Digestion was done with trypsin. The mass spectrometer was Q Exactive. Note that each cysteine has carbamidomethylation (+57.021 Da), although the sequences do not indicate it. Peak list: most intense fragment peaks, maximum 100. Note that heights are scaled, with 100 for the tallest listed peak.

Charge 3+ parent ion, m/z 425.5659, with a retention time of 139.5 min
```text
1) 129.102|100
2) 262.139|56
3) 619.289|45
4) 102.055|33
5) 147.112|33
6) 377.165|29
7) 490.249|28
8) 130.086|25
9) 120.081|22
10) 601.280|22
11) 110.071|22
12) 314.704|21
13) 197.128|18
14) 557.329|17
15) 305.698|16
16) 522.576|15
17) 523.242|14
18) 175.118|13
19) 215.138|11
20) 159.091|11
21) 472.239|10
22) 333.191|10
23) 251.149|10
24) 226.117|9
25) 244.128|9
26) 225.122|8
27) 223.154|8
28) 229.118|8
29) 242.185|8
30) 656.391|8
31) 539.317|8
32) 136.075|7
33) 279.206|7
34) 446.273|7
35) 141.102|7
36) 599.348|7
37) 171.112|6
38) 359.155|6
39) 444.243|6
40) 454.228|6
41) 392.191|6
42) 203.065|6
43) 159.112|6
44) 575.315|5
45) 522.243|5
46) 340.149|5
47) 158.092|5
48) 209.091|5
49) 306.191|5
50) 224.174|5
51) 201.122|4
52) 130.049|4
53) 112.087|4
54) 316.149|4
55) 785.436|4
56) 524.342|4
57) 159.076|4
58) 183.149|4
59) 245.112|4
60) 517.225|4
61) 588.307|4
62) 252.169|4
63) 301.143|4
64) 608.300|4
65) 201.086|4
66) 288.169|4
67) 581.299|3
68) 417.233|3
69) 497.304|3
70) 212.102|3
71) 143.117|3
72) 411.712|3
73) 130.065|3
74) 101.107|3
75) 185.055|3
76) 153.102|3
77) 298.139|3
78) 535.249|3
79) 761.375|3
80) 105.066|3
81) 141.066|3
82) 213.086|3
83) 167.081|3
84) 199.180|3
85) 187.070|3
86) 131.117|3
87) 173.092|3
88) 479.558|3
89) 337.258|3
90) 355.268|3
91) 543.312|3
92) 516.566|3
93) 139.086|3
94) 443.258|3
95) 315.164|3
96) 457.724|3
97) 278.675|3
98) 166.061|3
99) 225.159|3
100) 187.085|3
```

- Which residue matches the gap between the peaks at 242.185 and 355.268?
  The gap equals 113.083 and corresponds to leucine or isoleucine (L/I), which has a residue mass of 113.084.

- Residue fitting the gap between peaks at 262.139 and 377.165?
  The separation is 115.026, consistent with aspartate (D) at residue mass 115.027.

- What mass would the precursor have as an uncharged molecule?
  1273.676 Da, calculated as (m/z − 1.00728) × 3.

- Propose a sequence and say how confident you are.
  1) LKIDSVELDDK | 0.99

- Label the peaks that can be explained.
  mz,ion
129.10,y1-H2O
262.14,y2
619.29,y5
102.06,immonium E
147.11,y1
377.17,y3
490.25,y4
130.09,y1-NH3
601.28,y5-H2O
557.33,b5
472.24,y4-H2O
244.13,y2-H2O
242.19,b2
656.39,b6
539.32,b5-H2O
359.16,y3-H2O
444.24,int. KIDS
224.17,b2-H2O
316.15,int. IDS
785.44,b7
245.11,y2-NH3
301.14,y5-H2O++
581.30,y10++
101.11,immonium K
298.14,int. IDS-H2O
337.26,b3-H2O
355.27,b3
225.16,b2-NH3